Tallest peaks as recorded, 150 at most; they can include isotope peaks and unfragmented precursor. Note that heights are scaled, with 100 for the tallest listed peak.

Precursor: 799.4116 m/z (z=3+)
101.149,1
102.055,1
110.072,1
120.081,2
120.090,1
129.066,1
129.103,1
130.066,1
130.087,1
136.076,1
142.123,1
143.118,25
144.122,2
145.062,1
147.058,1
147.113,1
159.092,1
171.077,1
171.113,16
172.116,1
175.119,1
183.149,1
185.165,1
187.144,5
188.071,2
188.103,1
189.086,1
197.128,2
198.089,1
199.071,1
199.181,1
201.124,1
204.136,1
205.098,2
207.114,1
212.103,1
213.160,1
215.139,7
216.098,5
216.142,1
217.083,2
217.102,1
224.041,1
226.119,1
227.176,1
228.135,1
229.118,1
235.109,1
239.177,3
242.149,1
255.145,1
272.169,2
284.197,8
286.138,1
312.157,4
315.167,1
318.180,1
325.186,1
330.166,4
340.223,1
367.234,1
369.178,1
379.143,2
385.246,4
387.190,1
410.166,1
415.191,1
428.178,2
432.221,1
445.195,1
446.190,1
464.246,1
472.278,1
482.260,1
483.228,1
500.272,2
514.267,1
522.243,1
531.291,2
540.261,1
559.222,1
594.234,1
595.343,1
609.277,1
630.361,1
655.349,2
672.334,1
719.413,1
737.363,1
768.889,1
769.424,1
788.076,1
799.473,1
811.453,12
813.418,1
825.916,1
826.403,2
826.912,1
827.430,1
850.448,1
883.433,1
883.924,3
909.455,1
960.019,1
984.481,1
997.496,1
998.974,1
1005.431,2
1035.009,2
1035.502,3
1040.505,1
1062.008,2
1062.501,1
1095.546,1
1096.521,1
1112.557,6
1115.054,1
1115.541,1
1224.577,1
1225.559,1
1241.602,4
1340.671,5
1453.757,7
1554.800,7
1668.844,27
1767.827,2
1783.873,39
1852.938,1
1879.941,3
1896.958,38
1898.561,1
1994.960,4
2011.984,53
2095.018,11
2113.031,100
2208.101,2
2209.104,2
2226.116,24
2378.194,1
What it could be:
1. GIITDLDNTLVEWDRPNATPR, 99%
PTMs: none; Chemical formula: C104H166N30O35; Calculated monoisotopic mass: 2395.2132 Da; Intensity explained: 87%; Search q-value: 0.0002; Taxon: Bacillus subtilis; Neutral mass: 2395.213 Da; Stretches of unproven order: G1-I2, W13-D14, P16-T19
Marked peaks: 2113.031: y18, 2011.984: y17, 1783.873: y15, 1896.958: y16, 1668.844: y14, 143.118: a2, 2226.116: y19, 171.113: b2, 811.453: y7, 2095.018: y18-18, 284.197: b3, 1554.800: y13, 215.139: internal IT, 1453.757: y12, 1112.557: y9, 1340.671: y11, 216.098: internal NT, 187.144: internal IT-28, 1241.602: y10, 330.166: internal ITD, 1994.960: y17-17, 385.246: b4, 312.157: internal ITD-18, 883.924: y15-17^2, 1879.941: y16-17, 217.083: internal TD, 500.272: b5, 655.349: y6, 197.128: internal IT-18, 2209.104: y19-18 13C, 2208.101: y19-18, 272.169: y2, 144.122: a2 13C, 482.260: b5-18, 255.145: y2-17, 172.116: b2 13C, 199.181: internal II-28, 367.234: b4-18, 483.228: internal DRPN, 159.092: W immonium, 175.119: y1, 229.118: internal DL, 445.195: internal TDLD, 472.278: a5, 213.160: internal LV, 201.124: internal DL-28, 185.165: internal LV-28, 216.142: internal IT 13C, 883.433: y15-18^2, 212.103: internal PN, 825.916: y14-18^2, 997.496: y17-18^2, 189.086: internal TD-28, 1224.577: y10-17, 909.455: y8-17, 595.343: b6-18, 227.176: internal II, 199.071: internal TD-18, 217.102: internal NT 13C, 188.103: internal NT-28, 102.055: E immonium, 198.089: internal NT-18

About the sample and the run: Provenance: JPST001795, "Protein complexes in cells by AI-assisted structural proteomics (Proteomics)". The material is from Bacillus subtilis subsp. subtilis str. 168. In-cell crosslinking mass spectrometry (DSSO crosslinker) and co-fractionation mass spectrometry were combined to identify protein–protein interactions in Bacillus subtilis 168. The interactions were then modelled with AlphaFold-Multimer. A whole-cell label-free proteome of untreated cells was used to estimate protein abundance. Cells lysed with lysozyme and sonication, proteins precipitated with chloroform/methanol, reduced, alkylated with acrylamide and digested with LysC/trypsin, then cleaned on C18 StageTips; 90 min reversed-phase nanoLC on a Q Exactive HF with HCD. Sample conditions: strain: 168. Cleavage enzyme: trypsin.